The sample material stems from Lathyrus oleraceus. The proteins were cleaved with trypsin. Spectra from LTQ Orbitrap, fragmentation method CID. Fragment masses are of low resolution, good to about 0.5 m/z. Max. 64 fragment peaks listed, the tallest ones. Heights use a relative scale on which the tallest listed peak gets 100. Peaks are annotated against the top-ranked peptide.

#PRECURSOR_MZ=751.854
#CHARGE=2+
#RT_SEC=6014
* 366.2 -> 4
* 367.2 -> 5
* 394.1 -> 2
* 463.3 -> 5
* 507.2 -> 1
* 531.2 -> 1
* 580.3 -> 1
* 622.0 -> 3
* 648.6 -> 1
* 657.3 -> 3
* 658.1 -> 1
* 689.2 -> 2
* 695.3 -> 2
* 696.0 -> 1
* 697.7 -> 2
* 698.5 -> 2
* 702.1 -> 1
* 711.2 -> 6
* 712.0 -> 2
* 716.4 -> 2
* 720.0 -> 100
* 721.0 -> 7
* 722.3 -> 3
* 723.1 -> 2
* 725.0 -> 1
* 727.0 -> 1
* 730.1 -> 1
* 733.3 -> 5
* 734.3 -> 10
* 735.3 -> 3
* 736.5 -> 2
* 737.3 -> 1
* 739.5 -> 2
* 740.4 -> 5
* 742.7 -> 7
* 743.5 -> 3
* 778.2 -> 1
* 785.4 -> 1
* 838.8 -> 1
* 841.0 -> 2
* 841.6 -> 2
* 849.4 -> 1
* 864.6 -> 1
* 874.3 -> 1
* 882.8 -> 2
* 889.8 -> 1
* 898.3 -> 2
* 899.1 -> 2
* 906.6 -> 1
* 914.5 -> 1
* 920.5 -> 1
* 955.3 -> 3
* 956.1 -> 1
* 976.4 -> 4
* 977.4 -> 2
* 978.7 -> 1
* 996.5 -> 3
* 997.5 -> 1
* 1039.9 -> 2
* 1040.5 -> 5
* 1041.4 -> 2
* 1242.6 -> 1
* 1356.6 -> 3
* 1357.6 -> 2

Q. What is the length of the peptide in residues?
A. It contains 12 residues.

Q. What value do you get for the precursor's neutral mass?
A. In daltons, 1501.693, from (m/z − 1.00728) × 2.

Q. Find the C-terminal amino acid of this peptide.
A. Lysine, K.

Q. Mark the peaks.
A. 366.2: a3, 463.3: y4, 657.3: y11++, 734.3: y6, 735.3: y6 13C, 742.7: prec-H2O++, 996.5: y8, 997.5: y8 13C, 1040.5: b8, 1041.4: b8 13C, 1356.6: b11, 1357.6: b11 13C

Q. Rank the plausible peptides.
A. {"(+42.01)-M(+15.99)FGIFDRDTSQK": "99%"}